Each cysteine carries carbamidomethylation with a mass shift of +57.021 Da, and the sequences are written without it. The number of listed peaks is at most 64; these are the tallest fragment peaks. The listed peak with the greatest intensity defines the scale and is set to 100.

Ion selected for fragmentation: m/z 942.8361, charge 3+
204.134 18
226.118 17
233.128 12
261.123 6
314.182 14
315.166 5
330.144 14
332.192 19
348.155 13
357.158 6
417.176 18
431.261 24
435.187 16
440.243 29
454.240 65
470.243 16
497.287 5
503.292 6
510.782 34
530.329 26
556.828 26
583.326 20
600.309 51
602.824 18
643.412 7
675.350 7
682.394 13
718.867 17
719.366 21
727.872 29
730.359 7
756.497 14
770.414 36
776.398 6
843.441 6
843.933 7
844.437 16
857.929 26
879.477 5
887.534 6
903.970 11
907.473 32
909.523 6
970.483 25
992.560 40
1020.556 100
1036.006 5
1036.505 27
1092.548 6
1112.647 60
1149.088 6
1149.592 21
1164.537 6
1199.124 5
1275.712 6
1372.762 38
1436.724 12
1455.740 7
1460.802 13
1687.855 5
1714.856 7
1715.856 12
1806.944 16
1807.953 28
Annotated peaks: 204.134 (y2); 332.192 (y3); 431.261 (y4); 530.329 (y5); 643.412 (y6); 756.497 (y7); 887.534 (y8); 1112.647 (y10); 556.828 (y10^2); 1275.712 (y11); 1372.762 (y12); 1806.944 (y16); 903.970 (y16^2); 600.309 (b5); 770.414 (b7); 907.473 (b8); 454.240 (b8^2); 1020.556 (b9); 510.782 (b9^2); 602.824 (b11^2); 727.872 (b13^2); 776.398 (b14^2); 1714.856 (b15); 857.929 (b15^2); 970.483 (b17^2); 1036.006 (b18^2); 1092.548 (b19^2); 1149.088 (b20^2); 314.182 (y3-H2O); 315.166 (y3-NH3); 675.350 (b12-H2O^2); 1436.724 (b13-H2O); 718.867 (b13-H2O^2); 719.366 (b13-NH3^2); 879.477 (a8); 992.560 (a9); 226.118 (int. PQ); 233.128 (int. PY-CO); 261.123 (int. PY); 330.144 (int. PSY-H2O); 348.155 (int. PSY); 357.158 (int. PQM); 435.187 (int. PSYS); 470.243 (int. PQMI); 583.326 (int. PQMII); 682.394 (int. PQMIIV); 730.359 (int. PYPQMI); 1715.856 (b15 13C); 1807.953 (y16 13C)
ID: TLNRN(+0.98)GLHLPSYSPYPQMIIVVQGK
Confidence: highly likely
Not ruled out: -
Mods: deamidation on N5
Formula: C128H204N34O36S
Precursor error: -1.2 ppm
Matched intensity: 85%
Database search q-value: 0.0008
From protein: Cupin type-1 domain-containing protein (GLYMA_13G123500, A0A0R0GMV1)
Location: 75-99
Observed mass: 2825.486 Da
Order not fixed by the main ion series: T1-N5, G6-L7, P10-S11, Y12-S13, P16-Q17, G24-K25

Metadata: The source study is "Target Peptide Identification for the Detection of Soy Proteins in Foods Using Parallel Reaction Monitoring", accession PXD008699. The sample material stems from Glycine max. Conditions of this sample: material: seed (soy ingredient); extract: Tris-HCl urea DTT PVPP buffer, tryptic digest. The protease used was trypsin. Acquisition details: instrument Q Exactive, fragmentation HCD.